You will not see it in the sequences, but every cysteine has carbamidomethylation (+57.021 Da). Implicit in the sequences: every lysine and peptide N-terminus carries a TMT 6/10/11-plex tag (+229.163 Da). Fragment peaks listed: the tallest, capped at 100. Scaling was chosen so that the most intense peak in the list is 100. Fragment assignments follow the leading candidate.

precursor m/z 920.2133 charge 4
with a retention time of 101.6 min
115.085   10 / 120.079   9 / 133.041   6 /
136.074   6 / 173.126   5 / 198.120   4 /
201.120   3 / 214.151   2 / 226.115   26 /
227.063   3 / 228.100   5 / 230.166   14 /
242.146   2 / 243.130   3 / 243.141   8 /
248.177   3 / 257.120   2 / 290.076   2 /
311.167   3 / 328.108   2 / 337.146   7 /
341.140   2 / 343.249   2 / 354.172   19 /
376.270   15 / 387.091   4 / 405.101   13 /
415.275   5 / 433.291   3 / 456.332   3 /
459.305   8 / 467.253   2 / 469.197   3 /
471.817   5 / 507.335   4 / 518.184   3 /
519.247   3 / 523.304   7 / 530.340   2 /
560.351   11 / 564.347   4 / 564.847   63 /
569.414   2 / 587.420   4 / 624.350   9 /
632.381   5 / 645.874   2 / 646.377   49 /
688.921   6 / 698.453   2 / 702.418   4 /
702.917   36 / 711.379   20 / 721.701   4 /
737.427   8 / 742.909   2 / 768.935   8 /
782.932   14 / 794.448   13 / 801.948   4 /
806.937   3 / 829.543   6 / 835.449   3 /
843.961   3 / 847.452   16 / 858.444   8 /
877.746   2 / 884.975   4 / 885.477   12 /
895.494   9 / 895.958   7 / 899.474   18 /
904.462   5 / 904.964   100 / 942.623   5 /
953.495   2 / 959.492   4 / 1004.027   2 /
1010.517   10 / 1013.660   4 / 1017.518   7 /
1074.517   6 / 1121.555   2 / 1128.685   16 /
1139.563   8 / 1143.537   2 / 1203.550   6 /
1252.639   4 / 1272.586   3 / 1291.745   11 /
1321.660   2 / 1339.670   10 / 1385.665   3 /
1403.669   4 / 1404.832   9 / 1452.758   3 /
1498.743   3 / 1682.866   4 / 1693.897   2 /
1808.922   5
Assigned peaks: y(1) +K (376.270) | y(2) +M(ox) (523.304) | y(3) +T (624.350) | y(4) +S (711.379) | y(5) +F (858.444) | y(6) +T (959.492) | y(7) +D (1074.517) | y(8) +E (1203.550) | y(10) +SL (1403.669) | b(1) +K (587.420) | b(3) +LE (829.543) | b(3)^2 (415.275) | b(4) +L (942.623) | b(4)^2 (471.817) | b(5) +A (1013.660) | b(5)^2 (507.335) | b(6) +D (1128.685) | b(6)^2 (564.847) | b(7) +Y (1291.745) | b(7)^2 (646.377) | b(8) +L (1404.832) | b(8)^2 (702.917) | b(9)^2 +C (782.932) | b(10) +E (1693.897) | b(10)^2 (847.452) | b(11) +D (1808.922) | b(11)^2 (904.964) | b(12)^2 +P (953.495) | b(13)^2 +Q (1017.518) | y(2)-CH4SO (459.305) | y(3)-CH4SO (560.351) | y(5)-CH4SO (794.448) | y(6)-CH4SO (895.494) | y(7)-CH4SO (1010.517) | y(8)-CH4SO (1139.563) | y(9)-CH4SO (1252.639) | y(10)-CH4SO (1339.670) | y(10)-H2O (1385.665) | y(11)-CH4SO (1452.758) | y(11)-H2O (1498.743) | b(11)-H2O^2 (895.958) | int(LS-CO) (173.126) | int(PQ-CO) (198.120) | int(LS) (201.120) | int(QL-CO) (214.151) | int(PQ) (226.115) | int(QL) (242.146) | int(LE) (243.130) | int(QQ) (257.120) | int(CE) (290.076) | int(DPQ) (341.140) | int(PQQ) (354.172) | int(CED-H2O) (387.091) | int(CED) (405.101) | int(PQQL) (467.253) | int(DPQQ) (469.197) | int(LCED) (518.184) | immonium F (120.079) | immonium C(cam) (133.041) | immonium Y (136.074) | cleaved tag (230.166)
Matches: {"KLELADYLCEDPQQLSLEDTFSTM(ox)K": "99%"}
Modified residues: oxidation on M24; Molecular formula: C153[13C]12H264N33[15N]3O53S2; Monoisotopic mass: 3676.8825 Da; Explained intensity: 80%; Cleavages seen: 21 of 24; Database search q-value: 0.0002

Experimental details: The biological source of the sample is Mus musculus. The sample: run type: fraction series; material: striatum; mixed conditions: vehicle + L-dopa and sitagliptin + L-dopa; fraction: fraction 05. For digestion, trypsin was used. Recorded with HCD fragmentation (instrument: Orbitrap Exploris 240).